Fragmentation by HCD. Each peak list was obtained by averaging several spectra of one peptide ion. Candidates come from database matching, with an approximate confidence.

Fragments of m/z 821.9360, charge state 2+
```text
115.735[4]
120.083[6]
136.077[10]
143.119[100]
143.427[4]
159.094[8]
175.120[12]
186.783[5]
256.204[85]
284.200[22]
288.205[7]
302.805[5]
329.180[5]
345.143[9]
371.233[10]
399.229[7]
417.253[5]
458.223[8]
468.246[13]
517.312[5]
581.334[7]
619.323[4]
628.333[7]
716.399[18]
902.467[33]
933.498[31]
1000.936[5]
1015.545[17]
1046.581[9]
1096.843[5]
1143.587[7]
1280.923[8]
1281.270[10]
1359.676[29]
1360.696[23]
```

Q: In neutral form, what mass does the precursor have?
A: The value is 1641.857 Da, the product of (m/z − 1.00728) and 2.

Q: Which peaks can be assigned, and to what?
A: a1 143.119; y1 175.120; a2 256.204; b2 284.200; y2 288.205; internal SEQ 345.143; b3 371.233; y3 417.253; internal LSEQ 458.223; b5 628.333; y6 716.399; y8 902.467; y9 1015.545; y12 1359.676; y12 13C 1360.696

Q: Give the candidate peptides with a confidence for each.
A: (+57.02)-LLSEQLGEGEIELR
Estimated probability: 99%

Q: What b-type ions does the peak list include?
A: b2, b3 and b5.